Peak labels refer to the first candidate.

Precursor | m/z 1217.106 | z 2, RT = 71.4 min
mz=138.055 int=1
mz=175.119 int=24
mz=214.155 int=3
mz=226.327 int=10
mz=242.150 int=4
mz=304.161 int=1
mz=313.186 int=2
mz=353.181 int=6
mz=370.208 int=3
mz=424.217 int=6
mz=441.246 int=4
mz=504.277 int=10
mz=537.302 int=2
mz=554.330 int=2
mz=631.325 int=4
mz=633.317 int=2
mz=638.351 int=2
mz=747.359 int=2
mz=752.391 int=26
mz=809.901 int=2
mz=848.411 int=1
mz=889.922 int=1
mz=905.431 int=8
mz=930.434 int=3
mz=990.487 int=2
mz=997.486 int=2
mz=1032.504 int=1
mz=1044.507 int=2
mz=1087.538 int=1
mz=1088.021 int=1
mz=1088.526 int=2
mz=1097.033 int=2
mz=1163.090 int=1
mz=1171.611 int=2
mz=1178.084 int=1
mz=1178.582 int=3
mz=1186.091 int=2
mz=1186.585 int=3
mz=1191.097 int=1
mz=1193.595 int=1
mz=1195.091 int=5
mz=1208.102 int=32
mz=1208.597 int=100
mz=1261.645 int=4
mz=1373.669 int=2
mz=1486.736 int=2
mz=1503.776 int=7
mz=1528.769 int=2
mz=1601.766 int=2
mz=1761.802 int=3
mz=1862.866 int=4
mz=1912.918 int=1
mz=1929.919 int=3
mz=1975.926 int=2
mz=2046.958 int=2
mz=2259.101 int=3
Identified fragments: 175.119: y1; 304.161: y2; 504.277: y4; 633.317: y5; 747.359: y6; 848.411: y7; 905.431: y8; 1261.645: y11; 631.325: y11++; 1503.776: y13; 752.391: y13++; 809.901: y14++; 889.922: y15++; 1032.504: y18++; 242.150: b2; 370.208: b3; 441.246: b4; 554.330: b5; 930.434: b8; 1528.769: b13; 1929.919: b17; 2259.101: b20; 1044.507: y9-NH3; 1373.669: y12-NH3; 1486.736: y13-NH3; 1601.766: y14-NH3; 1761.802: y15-NH3; 1862.866: y16-NH3; 1975.926: y17-NH3; 2046.958: y18-NH3; 1087.538: y19-H2O++; 1088.021: y19-NH3++; 353.181: b3-NH3; 424.217: b4-NH3; 537.302: b5-NH3; 638.351: b6-NH3; 1912.918: b17-NH3; 214.155: a2; 1208.102: p-H2O++; 1208.597: p-NH3++; 313.186: internal LQA; 1088.526: y19-NH3++ iso1
Top candidate: QLQALTC[Carbamidomethyl]DLESLRGTNESLER (0.99)
Mods: carbamidomethylation on C7 | Formula: C99H169N31O38S | Theoretical neutral mass: 2432.1966 Da | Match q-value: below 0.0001 | Source protein: Glial fibrillary acidic protein (Gfap, P47819)

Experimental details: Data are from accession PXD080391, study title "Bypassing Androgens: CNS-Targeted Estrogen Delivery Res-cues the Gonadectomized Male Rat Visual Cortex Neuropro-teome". The analysed material came from Rattus norvegicus. Sample details: strain: Brown Norway; material: visual cortex; treatment: orchiectomy. Protein cleavage by trypsin. Recorded on Orbitrap Exploris 480.